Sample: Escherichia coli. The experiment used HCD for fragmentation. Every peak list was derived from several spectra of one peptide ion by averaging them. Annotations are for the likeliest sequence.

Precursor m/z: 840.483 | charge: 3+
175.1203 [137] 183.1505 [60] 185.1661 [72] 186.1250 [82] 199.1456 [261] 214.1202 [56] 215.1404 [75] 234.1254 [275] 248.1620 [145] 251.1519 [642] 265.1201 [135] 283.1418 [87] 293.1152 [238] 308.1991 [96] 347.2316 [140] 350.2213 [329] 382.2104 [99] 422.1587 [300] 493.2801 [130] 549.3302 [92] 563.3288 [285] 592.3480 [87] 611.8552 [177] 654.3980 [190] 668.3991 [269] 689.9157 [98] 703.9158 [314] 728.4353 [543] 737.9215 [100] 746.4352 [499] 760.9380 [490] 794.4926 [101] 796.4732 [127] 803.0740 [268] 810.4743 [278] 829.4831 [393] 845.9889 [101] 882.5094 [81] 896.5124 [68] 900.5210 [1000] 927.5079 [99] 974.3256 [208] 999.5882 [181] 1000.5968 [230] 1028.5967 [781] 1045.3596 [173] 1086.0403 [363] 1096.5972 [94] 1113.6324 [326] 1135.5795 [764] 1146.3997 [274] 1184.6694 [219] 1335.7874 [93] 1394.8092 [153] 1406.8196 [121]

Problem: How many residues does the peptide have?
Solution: The peptide is 24 residues long.

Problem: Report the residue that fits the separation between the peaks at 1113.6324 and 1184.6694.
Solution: Peak-to-peak difference 71.0370; matches alanine (A), residue mass 71.0371.

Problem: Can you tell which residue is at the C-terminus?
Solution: Lysine (K)

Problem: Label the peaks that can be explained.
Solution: y2 +TK = 248.1620, y3 +V = 347.2316, y7 = 728.4353, y8 +T = 829.4831, y9 +A = 900.5210, y10 +V = 999.5882, y11 +N = 1113.6324, y12 +A = 1184.6694, y14 +PL = 1394.8092, y15^2 +P = 746.4352, b2 +VV = 199.1456, b7 = 794.4926, b9 +YA = 1028.5967, b10^2 +P = 563.3288, b11^2 +P = 611.8552, b12 +L = 1335.7874, b12^2 = 668.3991, b13 +A = 1406.8196, b13^2 = 703.9158, b14^2 +N = 760.9380, b15^2 +V = 810.4743, b16^2 +A = 845.9889, b17^2 +T = 896.5124, y4-NH3^2 = 215.1404, y9-H2O = 882.5094, y11-NH3 = 1096.5972, y15-NH3^2 = 737.9215, a9 = 1000.5968, int NV-CO = 186.1250, int NV = 214.1202, int PNA = 283.1418, int PPL = 308.1991, int PNAV = 382.2104, int PPLAN = 493.2801, int PPLANV = 592.3480

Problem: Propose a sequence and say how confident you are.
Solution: {"VVVKRPDYAPPLANVATPNAVVTK": "99%"}